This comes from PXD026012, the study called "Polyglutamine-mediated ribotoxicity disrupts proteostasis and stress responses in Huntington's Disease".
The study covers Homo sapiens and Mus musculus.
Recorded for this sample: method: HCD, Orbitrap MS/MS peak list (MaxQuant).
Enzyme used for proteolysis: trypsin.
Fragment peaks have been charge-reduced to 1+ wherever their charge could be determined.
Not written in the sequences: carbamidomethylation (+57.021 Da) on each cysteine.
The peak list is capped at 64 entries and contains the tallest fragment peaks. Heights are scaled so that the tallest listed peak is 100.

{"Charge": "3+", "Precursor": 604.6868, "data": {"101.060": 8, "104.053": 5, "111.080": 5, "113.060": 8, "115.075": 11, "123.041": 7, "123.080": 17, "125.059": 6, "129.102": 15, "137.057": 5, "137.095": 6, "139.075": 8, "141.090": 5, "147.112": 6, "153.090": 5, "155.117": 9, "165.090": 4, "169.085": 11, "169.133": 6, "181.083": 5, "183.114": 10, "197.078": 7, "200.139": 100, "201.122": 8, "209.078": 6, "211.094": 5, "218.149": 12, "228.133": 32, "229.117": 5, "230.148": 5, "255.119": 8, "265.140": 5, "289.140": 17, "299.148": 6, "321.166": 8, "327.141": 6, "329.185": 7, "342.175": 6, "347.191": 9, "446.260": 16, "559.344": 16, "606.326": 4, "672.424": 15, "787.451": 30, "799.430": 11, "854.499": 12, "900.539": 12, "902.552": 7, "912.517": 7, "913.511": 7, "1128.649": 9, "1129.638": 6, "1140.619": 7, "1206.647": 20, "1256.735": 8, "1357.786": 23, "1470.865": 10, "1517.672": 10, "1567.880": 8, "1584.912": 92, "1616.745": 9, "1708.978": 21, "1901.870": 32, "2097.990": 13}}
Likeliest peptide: NINITKDLLDLLVEAK
Reliability: about even
Could also be: NLNITKDLLDLLVEAK (about even)
Identified fragments under the best match:
ion	m/z
a_2	200.139
y_14	1584.912
b_2	228.133
y_7	787.451
y_12	1357.786
y_4	446.260
y_5	559.344
y_6	672.424
y_1-H2O	129.102
y_2	218.149
y_8	900.539
b_7	799.430
y_13	1470.865
y_10	1128.649
y_3	347.191
y_11	1256.735
y_2-NH3	201.122
y_14-NH3	1567.880
y_3-H2O	329.185
b_10	1140.619
b_8	912.517
b_3	342.175
y_1	147.112
int. DL	229.117
int. TK	230.148